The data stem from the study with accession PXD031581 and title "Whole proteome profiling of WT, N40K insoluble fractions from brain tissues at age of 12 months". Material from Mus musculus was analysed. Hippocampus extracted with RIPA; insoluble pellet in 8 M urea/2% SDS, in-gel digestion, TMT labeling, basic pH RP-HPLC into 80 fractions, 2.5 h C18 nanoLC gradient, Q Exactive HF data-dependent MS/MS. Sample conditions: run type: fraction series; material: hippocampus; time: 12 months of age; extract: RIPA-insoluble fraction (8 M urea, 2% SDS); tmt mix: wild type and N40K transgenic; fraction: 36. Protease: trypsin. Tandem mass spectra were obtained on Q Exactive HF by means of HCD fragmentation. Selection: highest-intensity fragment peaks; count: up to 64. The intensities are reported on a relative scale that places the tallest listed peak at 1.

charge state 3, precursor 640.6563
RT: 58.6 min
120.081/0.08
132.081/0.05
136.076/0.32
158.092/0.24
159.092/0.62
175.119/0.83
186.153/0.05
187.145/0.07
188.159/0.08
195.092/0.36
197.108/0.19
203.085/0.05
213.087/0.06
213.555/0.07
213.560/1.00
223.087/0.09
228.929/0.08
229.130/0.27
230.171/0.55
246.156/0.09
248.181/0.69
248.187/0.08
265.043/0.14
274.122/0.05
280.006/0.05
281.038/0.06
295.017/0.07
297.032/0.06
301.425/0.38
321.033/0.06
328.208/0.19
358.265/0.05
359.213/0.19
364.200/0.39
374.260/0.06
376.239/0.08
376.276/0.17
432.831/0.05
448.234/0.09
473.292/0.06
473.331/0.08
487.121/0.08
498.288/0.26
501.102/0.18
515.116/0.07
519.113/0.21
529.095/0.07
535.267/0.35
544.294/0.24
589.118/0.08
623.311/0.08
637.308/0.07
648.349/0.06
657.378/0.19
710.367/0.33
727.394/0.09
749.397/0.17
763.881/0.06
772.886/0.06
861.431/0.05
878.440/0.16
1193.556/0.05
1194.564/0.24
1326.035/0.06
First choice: [TMT6plex]-ERPDWEETLSAMAR
Probability correct: 0.99
PTMs: a TMT 6/10/11-plex tag on the N-terminus | Formula: C79[13C]4H131N22[15N]O27S | Precursor error: +3.2 ppm | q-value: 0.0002 | Precursor neutral mass: 1918.947 Da
Ion assignments:
120.081/0.08 "none"
132.081/0.05 "none"
136.076/0.32 "none"
158.092/0.24 "y(1)-NH3"
159.092/0.62 "W immonium"
175.119/0.83 "y(1)"
186.153/0.05 "none"
187.145/0.07 "none"
188.159/0.08 "none"
195.092/0.36 "none"
197.108/0.19 "none"
203.085/0.05 "none"
213.087/0.06 "none"
213.555/0.07 "none"
213.560/1.00 "none"
223.087/0.09 "none"
228.929/0.08 "none"
229.130/0.27 "y(2)-NH3"
230.171/0.55 "cleaved tag"
246.156/0.09 "y(2)"
248.181/0.69 "none"
248.187/0.08 "none"
265.043/0.14 "none"
274.122/0.05 "internal AMA"
280.006/0.05 "none"
281.038/0.06 "none"
295.017/0.07 "none"
297.032/0.06 "none"
301.425/0.38 "none"
321.033/0.06 "none"
328.208/0.19 "none"
358.265/0.05 "none"
359.213/0.19 "b(1)"
364.200/0.39 "b(4)^2+"
374.260/0.06 "none"
376.239/0.08 "none"
376.276/0.17 "none"
432.831/0.05 "none"
448.234/0.09 "y(4)"
473.292/0.06 "none"
473.331/0.08 "none"
487.121/0.08 "none"
498.288/0.26 "b(2)-NH3"
501.102/0.18 "none"
515.116/0.07 "none"
519.113/0.21 "none"
529.095/0.07 "none"
535.267/0.35 "y(5)"
544.294/0.24 "none"
589.118/0.08 "none"
623.311/0.08 "none"
637.308/0.07 "none"
648.349/0.06 "y(6)"
657.378/0.19 "none"
710.367/0.33 "b(4)-NH3"
727.394/0.09 "b(4)"
749.397/0.17 "y(7)"
763.881/0.06 "none"
772.886/0.06 "none"
861.431/0.05 "none"
878.440/0.16 "y(8)"
1193.556/0.05 "y(10)"
1194.564/0.24 "none"
1326.035/0.06 "none"